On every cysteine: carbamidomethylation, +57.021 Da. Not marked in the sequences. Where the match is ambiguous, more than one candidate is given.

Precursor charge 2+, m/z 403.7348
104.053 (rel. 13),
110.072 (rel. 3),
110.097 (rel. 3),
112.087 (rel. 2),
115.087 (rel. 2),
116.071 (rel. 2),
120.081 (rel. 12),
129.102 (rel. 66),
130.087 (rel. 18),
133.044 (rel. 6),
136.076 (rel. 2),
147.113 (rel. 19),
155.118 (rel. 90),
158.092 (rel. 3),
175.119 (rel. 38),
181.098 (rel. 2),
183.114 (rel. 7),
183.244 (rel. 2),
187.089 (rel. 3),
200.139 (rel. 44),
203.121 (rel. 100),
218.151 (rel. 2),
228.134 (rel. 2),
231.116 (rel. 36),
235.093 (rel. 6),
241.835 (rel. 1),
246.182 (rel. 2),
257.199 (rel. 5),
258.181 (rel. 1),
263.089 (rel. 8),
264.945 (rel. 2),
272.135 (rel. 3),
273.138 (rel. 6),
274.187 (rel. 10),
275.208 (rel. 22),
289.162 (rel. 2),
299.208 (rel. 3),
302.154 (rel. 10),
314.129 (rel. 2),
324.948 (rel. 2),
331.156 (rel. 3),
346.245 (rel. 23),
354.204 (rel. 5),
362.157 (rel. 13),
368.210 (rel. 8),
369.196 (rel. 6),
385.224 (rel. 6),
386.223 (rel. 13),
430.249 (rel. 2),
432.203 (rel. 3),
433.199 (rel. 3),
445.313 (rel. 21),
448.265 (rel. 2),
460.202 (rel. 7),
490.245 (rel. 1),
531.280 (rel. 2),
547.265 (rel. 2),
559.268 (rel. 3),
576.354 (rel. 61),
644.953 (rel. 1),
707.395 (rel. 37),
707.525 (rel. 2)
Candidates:
1. VMMVAKK (secure)
Formula: C35H67N9O8S2 | Theoretical neutral mass: 805.4554 Da | Explained intensity: 65% | Bonds covered: 6 of 6 | From protein: Protein disulfide-isomerase A3 (PDIA3, P30101) | Protein positions: 283-289 | Taxon: Homo sapiens | Stretches of unproven order: none
Peak annotations:
y1 +K	147.113
y2 +K	275.208
y3 +A	346.245
y4 +V	445.313
y5 +M	576.354
y6 +M	707.395
y6^2+	354.204
b2 +VM	231.116
b3 +M	362.157
y1-H2O	129.102
y1-NH3	130.087
y2-H2O	257.199
y2-NH3	258.181
a2	203.121
internal AK	200.139
internal MM-CO	235.093
internal MM	263.089
internal VAK	299.208
internal MVA	302.154
internal MVAK	430.249
M immonium	104.053

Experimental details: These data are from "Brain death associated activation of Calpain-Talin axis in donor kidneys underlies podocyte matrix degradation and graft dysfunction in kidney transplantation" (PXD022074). Organism(s): Homo sapiens. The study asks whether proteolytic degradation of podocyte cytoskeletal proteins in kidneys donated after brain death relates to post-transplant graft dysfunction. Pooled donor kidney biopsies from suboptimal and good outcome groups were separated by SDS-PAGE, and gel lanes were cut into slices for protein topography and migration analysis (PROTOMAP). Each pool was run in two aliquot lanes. Sample details: run type: fraction series; material: kidney cortex biopsy, pooled; fraction: gel slice 13. The proteins were cleaved with trypsin. MS instrument: Q Exactive HF.